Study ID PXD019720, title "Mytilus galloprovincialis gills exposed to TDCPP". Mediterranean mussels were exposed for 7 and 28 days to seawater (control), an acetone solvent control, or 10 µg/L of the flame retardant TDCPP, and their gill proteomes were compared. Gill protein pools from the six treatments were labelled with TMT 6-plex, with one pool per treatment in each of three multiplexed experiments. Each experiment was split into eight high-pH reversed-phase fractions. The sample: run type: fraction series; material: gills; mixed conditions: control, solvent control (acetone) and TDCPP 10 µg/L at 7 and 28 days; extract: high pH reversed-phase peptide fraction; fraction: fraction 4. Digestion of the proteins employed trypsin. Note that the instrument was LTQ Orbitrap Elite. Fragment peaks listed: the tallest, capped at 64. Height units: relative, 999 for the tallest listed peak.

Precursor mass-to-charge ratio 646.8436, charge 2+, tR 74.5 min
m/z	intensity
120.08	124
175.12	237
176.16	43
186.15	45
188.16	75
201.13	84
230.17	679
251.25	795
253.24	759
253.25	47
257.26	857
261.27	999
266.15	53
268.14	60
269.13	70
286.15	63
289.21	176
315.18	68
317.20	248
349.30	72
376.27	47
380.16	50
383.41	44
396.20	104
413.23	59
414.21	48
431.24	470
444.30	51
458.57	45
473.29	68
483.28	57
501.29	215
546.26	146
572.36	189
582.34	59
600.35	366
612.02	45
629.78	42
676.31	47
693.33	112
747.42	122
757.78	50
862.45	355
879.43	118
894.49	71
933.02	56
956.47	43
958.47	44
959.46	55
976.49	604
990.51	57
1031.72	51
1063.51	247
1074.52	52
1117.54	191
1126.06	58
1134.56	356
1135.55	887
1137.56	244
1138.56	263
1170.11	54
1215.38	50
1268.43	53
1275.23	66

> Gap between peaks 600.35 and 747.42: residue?
The two peaks differ by 147.07; this matches phenylalanine (F), residue mass 147.07.

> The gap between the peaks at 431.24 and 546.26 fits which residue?
The gap equals 115.02 and corresponds to aspartate (D), which has a residue mass of 115.03.

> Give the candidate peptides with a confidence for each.
(+229.16)-SPSVFDQQR
Confidence: firm

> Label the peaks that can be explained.
mz,ion
120.08,imm. F
175.12,y1
230.17,cleaved tag
286.15,y2-17
289.21,a1
317.20,b1
413.23,y3-18
414.21,y3-17
431.24,y3
473.29,a3
483.28,b3-18
501.29,b3
546.26,y4
572.36,a4
582.34,b4-18
600.35,b4
676.31,y5-17
693.33,y5
747.42,b5
862.45,b6
879.43,y7
958.47,y8-18
959.46,y8-17
976.49,y8
990.51,b7

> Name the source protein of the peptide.
Myosin I (MGAL_10B026150, A0A8B6BZN5), residues 1314 to 1322.

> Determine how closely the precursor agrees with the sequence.
The theoretical value, m/z 646.8435, yields a relative error of +0.2 ppm.

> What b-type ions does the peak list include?
b1, b3, b4, b5, b6 and b7.

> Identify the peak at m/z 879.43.
At m/z 879.43 the ion is y7, which denotes the last 7 residues (SVFDQQR), charge 1+.